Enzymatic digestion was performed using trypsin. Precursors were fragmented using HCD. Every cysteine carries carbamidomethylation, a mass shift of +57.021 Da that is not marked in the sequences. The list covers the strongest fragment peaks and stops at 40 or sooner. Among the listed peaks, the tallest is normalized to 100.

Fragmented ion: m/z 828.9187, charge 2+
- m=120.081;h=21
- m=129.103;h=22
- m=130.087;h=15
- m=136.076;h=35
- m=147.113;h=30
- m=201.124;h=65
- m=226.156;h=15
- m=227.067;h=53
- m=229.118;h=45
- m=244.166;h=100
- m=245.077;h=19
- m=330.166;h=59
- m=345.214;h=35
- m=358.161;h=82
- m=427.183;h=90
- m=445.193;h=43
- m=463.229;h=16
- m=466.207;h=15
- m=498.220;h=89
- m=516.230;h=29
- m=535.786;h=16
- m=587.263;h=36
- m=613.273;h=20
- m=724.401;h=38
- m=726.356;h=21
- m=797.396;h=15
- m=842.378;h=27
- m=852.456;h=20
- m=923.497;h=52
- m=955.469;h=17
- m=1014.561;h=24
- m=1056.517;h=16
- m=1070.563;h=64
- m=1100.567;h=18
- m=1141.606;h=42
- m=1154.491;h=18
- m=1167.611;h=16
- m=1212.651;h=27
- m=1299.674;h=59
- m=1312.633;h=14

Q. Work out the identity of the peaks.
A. [(147.113, "y1 +K"), (244.166, "y2 +P"), (345.214, "y3 +T"), (724.401, "y6 +HEI"), (852.456, "y7 +Q"), (923.497, "y8 +A"), (1070.563, "y9 +F"), (535.786, "y9++"), (1141.606, "y10 +A"), (1212.651, "y11 +A"), (1299.674, "y12 +S"), (245.077, "b2 +(ac)-SD"), (358.161, "b3 +I"), (445.193, "b4 +S"), (516.230, "b5 +A"), (587.263, "b6 +A"), (129.103, "y1-H2O"), (130.087, "y1-NH3"), (226.156, "y2-H2O"), (227.067, "b2-H2O"), (427.183, "b4-H2O"), (498.220, "b5-H2O"), (330.166, "a3"), (201.124, "IS internal"), (229.118, "DI internal"), (466.207, "AQHE internal"), (120.081, "imm F")]

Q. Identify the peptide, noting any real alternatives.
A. (ac)-SDISAAFAQHEITPK
Conf.: high, 99%
Runners-up: none close

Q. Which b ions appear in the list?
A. b2, b3, b4, b5 and b6.